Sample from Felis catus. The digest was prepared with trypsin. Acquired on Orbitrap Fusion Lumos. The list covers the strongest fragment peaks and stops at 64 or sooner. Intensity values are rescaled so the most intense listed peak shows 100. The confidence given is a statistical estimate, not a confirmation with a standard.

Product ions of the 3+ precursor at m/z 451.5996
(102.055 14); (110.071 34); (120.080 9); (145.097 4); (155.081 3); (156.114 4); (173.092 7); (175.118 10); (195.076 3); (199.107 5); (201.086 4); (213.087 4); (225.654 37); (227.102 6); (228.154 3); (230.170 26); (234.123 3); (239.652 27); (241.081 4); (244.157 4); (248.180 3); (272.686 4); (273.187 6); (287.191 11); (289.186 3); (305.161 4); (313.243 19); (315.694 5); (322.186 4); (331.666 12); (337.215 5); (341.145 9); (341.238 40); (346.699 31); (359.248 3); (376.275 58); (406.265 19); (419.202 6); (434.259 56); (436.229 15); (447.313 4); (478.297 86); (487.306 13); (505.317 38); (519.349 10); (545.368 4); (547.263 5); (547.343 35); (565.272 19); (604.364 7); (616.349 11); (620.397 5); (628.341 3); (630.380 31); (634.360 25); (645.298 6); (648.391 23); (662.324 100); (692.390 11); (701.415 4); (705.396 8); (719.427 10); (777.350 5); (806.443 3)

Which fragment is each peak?
y1 = 376.275 | y2 = 505.317 | y3 = 634.360 | y4 = 705.396 | y5 = 806.443 | b1 = 287.191 | b2 = 434.259 | b3 = 547.343 | b4 = 648.391 | b5 = 719.427 | y1-NH3 = 359.248 | y2-H2O = 487.306 | y2-H2O²⁺ = 244.157 | y3-H2O = 616.349 | b4-H2O = 630.380 | b5-H2O = 701.415 | a2 = 406.265 | a3 = 519.349 | a4 = 620.397 | imm. E = 102.055 | imm. F = 120.080 | tag ion = 230.170

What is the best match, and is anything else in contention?
1. (+229.16)-GFLTAEEK(+229.16) (confidence 0.99)

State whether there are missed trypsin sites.
None present.